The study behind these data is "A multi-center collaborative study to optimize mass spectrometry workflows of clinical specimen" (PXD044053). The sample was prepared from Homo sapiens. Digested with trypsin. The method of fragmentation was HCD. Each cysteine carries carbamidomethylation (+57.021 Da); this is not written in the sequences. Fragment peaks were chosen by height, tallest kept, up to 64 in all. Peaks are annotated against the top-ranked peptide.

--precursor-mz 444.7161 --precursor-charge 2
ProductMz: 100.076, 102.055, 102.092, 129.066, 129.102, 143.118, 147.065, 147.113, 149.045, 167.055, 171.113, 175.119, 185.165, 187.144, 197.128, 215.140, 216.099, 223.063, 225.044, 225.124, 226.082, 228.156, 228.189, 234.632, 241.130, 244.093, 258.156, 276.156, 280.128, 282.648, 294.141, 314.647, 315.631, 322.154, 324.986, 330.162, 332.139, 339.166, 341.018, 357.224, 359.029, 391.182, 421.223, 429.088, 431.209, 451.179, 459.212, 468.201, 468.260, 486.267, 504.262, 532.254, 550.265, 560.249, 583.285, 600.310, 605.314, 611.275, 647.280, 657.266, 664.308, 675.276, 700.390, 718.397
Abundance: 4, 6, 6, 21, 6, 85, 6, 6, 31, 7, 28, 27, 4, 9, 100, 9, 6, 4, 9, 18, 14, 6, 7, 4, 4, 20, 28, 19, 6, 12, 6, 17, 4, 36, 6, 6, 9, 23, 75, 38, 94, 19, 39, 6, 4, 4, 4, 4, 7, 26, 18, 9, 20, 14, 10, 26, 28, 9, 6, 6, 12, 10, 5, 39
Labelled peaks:
| m/z | ion |
|---|---|
| 175.119 | y1 +R |
| 322.154 | y2 +M(ox) |
| 421.223 | y3 +V |
| 550.265 | y4 +E |
| 664.308 | y5 +N |
| 225.124 | b2 +(pyro)-QI |
| 339.166 | b3 +N |
| 258.156 | y2-CH4SO |
| 357.224 | y3-CH4SO |
| 486.267 | y4-CH4SO |
| 532.254 | y4-H2O |
| 600.310 | y5-CH4SO |
| 647.280 | y5-NH3 |
| 451.179 | b4-NH3 |
| 197.128 | a2 |
| 102.055 | immonium E |
Sequences that fit:
  (pyro)-QINEVM(ox)R: high, 99%
Modified residues: cyclisation to pyroglutamate on the N-terminus and oxidation on M6; Formula: C36H61N11O13S; Precursor error: +0.6 ppm; Organism: Homo sapiens; Precursor neutral mass: 887.418 Da; Residues whose order the peaks leave open: Q1-I2